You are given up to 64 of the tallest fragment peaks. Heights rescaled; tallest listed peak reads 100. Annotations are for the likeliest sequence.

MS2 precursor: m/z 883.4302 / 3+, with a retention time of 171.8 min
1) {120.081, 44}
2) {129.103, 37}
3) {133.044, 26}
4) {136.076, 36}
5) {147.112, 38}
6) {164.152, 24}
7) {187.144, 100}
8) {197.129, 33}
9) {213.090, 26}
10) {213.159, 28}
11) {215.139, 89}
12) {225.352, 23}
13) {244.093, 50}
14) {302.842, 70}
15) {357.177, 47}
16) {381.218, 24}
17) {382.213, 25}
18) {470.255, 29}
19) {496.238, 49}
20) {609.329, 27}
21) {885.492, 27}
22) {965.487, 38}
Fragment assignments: y1+ (147.112); y3+ (381.218); y4+ (496.238); y5+ (609.329); y8+ (965.487); b2+ (215.139); y1-H2O+ (129.103); b2-H2O+ (197.129); a2+ (187.144); IV internal (213.159); NE internal (244.093); NEI internal (357.177); imm(C(cam)) (133.044); imm(Y) (136.076)
Plausible peptides:
  TIVNAGDPDEEGC(cam)LLVNEILDYAK [highly likely, 90%]
Mods: carbamidomethylation on C13; Chemical formula: C114H182N28O42S; Explained intensity: 70%; Bond coverage: 6 of 23; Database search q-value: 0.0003; Measured neutral mass: 2647.269 Da; Order not shown by the fragments: T1-I2, V3-V16, N17-I19, Y22-A23

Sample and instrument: Species in the dataset: Candida albicans and Proteus mirabilis HI4320. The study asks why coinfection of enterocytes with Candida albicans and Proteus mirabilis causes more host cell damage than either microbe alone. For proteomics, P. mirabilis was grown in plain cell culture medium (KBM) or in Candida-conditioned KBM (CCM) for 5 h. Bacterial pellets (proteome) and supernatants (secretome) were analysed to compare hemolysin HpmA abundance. Conditions of this sample: strain: HI4320; medium: KBM cell culture medium; treatment: none (unconditioned medium); time: 5 h. The protein sample was treated with trypsin for digestion. Measured on Q Exactive HF.